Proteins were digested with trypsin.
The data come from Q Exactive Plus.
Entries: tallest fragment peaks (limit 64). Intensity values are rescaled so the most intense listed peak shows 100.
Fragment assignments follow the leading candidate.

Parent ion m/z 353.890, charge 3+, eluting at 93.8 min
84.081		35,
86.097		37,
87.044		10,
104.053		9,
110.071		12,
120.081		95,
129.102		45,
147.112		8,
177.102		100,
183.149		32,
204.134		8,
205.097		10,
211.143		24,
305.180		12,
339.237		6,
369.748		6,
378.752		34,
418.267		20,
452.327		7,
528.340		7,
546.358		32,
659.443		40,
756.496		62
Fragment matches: 147.112 -> y1, 204.134 -> y2, 305.180 -> y3, 418.267 -> y4, 546.358 -> y5, 659.443 -> y6, 756.496 -> y7, 378.752 -> y7++, 369.748 -> y7-H2O++, 129.102 -> a2, 177.102 -> int. GF-CO, 183.149 -> int. PL-CO, 205.097 -> int. GF, 211.143 -> int. PL, 339.237 -> int. PLK, 84.081 -> immonium K-NH3, 86.097 -> immonium L/I, 120.081 -> immonium F
Likeliest peptide: VGFPLKLTGK, 99%
Elemental formula: C51H86N12O12; Monoisotopic mass: 1058.6488 Da; Intensity explained: 93%; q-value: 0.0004; Measured neutral mass: 1058.648 Da; Residues the ladder does not order: V1-F3